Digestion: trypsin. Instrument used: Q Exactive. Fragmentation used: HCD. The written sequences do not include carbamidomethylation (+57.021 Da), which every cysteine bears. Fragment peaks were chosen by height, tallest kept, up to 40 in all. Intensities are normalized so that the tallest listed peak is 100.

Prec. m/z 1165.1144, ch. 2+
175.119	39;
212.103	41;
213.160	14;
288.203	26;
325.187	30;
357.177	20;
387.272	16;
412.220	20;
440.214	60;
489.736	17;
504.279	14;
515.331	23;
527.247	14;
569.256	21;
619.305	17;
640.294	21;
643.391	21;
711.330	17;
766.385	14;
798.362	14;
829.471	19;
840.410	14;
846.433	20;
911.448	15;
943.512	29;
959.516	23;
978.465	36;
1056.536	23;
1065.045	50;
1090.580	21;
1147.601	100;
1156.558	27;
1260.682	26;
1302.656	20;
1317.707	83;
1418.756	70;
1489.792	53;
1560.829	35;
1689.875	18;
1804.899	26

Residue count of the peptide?
It contains 21 residues.

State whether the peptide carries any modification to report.
None.

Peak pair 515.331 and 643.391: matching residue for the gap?
The spacing of 128.060 matches glutamine (Q), whose residue mass is 128.059.

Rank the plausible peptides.
ISPNLDEAATGLGFNWQQVLR (prob. 0.90)

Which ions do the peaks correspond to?
175.12: y1
212.10: int(PN)
213.16: int(VL)
288.20: y2
325.19: int(PNL)
387.27: y3
412.22: b4
440.21: int(PNLD)
515.33: y4
569.26: int(PNLDE)
640.29: int(PNLDEA)
643.39: y5
829.47: y6
840.41: b8
911.45: b9
943.51: y7
1056.54: y19-NH3++
1065.05: y19++
1090.58: y8
1147.60: y9
1260.68: y10
1317.71: y11
1418.76: y12
1489.79: y13
1560.83: y14
1689.88: y15
1804.90: y16